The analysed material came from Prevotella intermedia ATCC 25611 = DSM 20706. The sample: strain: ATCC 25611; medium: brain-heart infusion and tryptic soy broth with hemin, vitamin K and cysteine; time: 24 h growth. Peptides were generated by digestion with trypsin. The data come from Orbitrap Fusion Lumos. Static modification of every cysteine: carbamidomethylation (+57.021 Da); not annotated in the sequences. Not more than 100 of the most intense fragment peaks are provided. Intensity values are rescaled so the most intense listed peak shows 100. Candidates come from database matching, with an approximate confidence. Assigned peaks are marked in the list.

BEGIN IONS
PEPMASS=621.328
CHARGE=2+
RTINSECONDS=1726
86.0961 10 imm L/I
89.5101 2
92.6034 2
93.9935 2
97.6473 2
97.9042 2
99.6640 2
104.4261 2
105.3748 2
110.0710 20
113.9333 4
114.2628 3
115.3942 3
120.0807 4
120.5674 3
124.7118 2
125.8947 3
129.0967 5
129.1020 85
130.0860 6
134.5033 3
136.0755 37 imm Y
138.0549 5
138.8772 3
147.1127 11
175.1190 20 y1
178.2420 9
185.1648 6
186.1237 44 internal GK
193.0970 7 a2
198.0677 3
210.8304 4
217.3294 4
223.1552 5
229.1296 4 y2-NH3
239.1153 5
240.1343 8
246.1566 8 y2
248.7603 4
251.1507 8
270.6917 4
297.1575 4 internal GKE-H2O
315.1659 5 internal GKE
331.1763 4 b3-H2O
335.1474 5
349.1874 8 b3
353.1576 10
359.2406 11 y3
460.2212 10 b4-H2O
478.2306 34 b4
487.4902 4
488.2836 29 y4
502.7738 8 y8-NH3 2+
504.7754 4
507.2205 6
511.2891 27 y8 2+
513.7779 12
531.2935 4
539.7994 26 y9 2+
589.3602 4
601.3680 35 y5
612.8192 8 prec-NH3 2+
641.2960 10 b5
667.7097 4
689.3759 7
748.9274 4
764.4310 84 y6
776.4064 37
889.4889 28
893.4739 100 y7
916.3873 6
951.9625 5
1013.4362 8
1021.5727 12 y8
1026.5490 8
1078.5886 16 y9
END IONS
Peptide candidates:
1. YGKEYIELAR (99%)
Mods: none | Bonds covered: 9 of 9 | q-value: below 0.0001 | Measured neutral mass: 1240.641 Da | Residues whose order the peaks leave open: none
Looks chimeric with: NTHLSQLSWR, 2+, precursor 621.32. Ions: b3 (353.1576); y5 (689.3759); y6 (776.4064); y7 (889.4889); y8 (1026.5490)